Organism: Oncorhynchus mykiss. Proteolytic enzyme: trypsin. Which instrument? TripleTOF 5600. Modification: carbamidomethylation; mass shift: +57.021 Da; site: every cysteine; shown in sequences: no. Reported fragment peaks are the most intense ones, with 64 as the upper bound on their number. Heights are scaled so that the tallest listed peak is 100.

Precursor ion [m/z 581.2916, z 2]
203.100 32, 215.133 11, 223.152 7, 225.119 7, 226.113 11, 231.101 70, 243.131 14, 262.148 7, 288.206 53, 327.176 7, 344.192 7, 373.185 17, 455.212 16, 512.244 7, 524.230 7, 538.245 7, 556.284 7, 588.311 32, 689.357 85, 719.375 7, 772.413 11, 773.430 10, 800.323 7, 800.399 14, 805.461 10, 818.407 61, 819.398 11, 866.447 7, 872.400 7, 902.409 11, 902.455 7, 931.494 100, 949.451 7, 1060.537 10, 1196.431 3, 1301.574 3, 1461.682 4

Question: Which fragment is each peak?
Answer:
mz,ion
288.21,y2 +IR
588.31,y5 +GQD
818.41,y7 +ET
931.49,y8 +L
1060.54,y9 +E
231.10,b2 +TE
800.40,y7-H2O

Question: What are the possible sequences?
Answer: TELETGQDIR (very high)

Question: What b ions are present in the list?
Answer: b2.

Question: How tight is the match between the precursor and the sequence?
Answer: Theory gives m/z 581.2909; the error is then +1.1 ppm.